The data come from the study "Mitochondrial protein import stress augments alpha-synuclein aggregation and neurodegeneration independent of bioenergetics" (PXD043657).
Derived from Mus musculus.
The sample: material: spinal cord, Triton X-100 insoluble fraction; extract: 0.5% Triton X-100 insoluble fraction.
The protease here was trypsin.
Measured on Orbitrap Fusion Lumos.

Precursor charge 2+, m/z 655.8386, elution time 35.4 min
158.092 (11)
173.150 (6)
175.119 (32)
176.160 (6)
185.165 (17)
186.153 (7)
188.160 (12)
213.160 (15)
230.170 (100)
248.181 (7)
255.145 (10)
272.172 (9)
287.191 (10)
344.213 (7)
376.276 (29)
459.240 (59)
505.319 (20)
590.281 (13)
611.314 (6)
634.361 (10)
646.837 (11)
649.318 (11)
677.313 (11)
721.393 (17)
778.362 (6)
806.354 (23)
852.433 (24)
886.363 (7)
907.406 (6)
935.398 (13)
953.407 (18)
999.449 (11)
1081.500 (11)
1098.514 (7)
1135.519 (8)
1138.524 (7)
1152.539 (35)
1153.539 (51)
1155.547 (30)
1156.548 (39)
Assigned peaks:
| m/z | ion |
|---|---|
| 376.276 | y1 |
| 505.319 | y2 |
| 634.361 | y3 |
| 721.393 | y4 |
| 852.433 | y5 |
| 287.191 | b1 |
| 344.213 | b2 |
| 459.240 | b3 |
| 590.281 | b4 |
| 677.313 | b5 |
| 806.354 | b6 |
| 935.398 | b7 |
| 649.318 | a5 |
| 778.362 | a6 |
| 907.406 | a7 |
| 646.837 | parent-H2O²⁺ |
| 230.170 | cleaved tag |
Assignment: [TMT6plex]-GGDMSEEK[TMT6plex] [very high, 99%]
Modifications: a TMT 6/10/11-plex tag on the N-terminus and a TMT 6/10/11-plex tag on K8; Calculated mass: 1309.6590 Da; Precursor mass error: +2.8 ppm; Intensity explained: 50%; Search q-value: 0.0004; From protein: Thioredoxin-related transmembrane protein 2 (Tmx2, Q9D710); Position in protein: 270-277; Organism: Mus musculus